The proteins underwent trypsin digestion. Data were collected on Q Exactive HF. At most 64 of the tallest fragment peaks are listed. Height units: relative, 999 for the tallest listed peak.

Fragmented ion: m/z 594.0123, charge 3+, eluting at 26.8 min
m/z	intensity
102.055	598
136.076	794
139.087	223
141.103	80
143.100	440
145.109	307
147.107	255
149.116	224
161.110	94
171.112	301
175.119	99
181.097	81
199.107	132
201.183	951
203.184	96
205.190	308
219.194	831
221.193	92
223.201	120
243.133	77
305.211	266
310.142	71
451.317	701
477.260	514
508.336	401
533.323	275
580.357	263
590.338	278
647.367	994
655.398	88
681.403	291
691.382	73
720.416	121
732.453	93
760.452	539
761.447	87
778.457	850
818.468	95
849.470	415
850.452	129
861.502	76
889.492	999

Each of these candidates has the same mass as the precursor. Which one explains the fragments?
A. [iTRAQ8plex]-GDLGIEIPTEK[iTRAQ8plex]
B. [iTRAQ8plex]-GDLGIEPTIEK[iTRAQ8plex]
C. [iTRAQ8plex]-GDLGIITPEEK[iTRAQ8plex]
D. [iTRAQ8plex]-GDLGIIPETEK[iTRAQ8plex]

A, i.e. [iTRAQ8plex]-GDLGIEIPTEK[iTRAQ8plex]. Matched b and y ion counts: 9 for A, 7 for B, 6 for C and 7 for D.

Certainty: 99%
Identified fragments: 102.055 [immonium E], 171.112 [internal LG], 181.097 [internal PT-H2O], 199.107 [internal PT], 243.133 [internal IE], 305.211 [intact tag], 451.317 [y1], 477.260 [b2], 580.357 [y2], 590.338 [b3], 647.367 [b4], 681.403 [y3], 732.453 [a5], 760.452 [b5], 778.457 [y4], 889.492 [b6]